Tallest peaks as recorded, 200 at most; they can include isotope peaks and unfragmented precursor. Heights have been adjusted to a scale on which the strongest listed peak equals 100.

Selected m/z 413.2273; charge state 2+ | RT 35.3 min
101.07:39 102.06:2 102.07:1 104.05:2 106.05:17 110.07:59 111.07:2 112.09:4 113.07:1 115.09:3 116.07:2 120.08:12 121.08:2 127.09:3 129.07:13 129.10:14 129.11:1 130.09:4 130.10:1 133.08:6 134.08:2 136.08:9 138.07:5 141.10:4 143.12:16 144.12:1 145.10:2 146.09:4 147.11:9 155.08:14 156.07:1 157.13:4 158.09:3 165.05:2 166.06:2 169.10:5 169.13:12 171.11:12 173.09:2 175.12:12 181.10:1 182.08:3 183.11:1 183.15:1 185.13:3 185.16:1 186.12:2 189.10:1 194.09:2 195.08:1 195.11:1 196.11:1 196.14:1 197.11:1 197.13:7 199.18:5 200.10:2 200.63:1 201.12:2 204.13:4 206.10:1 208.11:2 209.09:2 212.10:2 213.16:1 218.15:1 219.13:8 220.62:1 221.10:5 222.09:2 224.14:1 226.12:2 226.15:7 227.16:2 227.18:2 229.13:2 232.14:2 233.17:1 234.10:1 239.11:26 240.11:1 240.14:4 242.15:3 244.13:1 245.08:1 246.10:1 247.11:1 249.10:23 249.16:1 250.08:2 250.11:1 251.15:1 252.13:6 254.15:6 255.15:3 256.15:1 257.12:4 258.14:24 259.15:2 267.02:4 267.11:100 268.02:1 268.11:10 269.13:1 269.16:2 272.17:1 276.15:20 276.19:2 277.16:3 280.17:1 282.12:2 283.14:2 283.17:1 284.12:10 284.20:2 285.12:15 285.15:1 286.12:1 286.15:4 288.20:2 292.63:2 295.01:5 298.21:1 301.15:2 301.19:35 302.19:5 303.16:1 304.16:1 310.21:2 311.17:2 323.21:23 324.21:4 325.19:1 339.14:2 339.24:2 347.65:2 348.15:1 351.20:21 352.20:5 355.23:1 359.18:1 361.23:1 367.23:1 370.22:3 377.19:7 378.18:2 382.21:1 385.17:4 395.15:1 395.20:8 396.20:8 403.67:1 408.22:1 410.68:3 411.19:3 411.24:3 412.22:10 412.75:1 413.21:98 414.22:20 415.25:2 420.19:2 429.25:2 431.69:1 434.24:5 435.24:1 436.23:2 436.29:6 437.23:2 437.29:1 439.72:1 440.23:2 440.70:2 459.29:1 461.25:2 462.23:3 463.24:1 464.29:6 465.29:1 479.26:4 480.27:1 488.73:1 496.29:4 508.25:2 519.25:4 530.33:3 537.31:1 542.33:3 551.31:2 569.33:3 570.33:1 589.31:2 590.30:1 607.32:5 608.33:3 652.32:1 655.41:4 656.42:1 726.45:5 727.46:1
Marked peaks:
* 106.05 = y1 +S
* 219.13 = y2 +L
* 415.25 = y4 +PV
* 569.33 = y6 +PG
* 129.07 = b2 +GA
* 257.12 = b3 +Q
* 508.25 = b6 +PGP
* 607.32 = b7 +V
* 201.12 = y2-H2O
* 239.11 = b3-H2O
* 589.31 = b7-H2O
* 101.07 = a2
* 229.13 = a3
* 102.07 = a2 M+1
* 570.33 = y6 M+1
* 608.33 = b7 M+1
Call: GAQPGPVLS
Chance of being right: 75%
Close rivals: none close

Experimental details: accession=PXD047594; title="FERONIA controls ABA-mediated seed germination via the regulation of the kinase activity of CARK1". Species of origin: Arabidopsis thaliana. Experimental condition: material: immunoprecipitated protein; extract: immunoprecipitation, tryptic digest. The digestion used trypsin. Recorded with HCD fragmentation (instrument: Q Exactive HF).